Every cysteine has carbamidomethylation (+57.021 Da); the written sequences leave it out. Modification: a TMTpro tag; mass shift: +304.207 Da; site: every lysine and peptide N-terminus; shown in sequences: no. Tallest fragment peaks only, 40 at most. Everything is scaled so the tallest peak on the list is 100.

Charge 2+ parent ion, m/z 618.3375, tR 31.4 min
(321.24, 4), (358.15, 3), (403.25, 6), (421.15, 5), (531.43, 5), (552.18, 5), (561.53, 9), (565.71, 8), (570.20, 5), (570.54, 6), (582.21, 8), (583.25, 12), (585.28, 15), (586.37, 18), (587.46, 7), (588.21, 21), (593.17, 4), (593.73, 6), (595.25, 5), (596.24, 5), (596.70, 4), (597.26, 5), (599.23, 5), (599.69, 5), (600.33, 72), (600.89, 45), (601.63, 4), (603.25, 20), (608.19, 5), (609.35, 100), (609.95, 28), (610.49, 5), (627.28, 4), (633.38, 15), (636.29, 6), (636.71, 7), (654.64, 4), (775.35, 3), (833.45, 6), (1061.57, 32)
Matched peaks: 403.25 = y3; 585.28 = y5-H2O; 586.37 = y5-NH3; 587.46 = y5-NH3 M+1; 603.25 = y5; 609.35 = precursor-H2O²⁺; 633.38 = b3; 775.35 = y7; 833.45 = b5; 1061.57 = b7
Top candidate: RGDAEIDR (0.90)
Modifications: only the fixed ones; Calculated monoisotopic mass: 1234.6591 Da; Matched intensity: 42%; Bonds covered: 4 of 7; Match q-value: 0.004; Taxon: Streptomyces formicae; Precursor neutral mass: 1234.660 Da; Order not fixed by the main ion series: G2-D3, A4-E5, I6-D7

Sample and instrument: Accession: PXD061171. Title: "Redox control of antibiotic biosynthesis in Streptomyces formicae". Sample organism: Streptomyces formicae. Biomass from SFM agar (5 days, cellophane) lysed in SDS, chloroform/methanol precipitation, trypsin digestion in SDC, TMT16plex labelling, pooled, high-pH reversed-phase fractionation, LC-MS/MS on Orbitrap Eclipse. Experimental condition: material: whole-cell biomass; medium: SFM agar; time: 5 days growth. Proteins were subjected to digestion with trypsin. Setup: Orbitrap Eclipse, CID. Expect fragment mass errors of up to 0.5 m/z.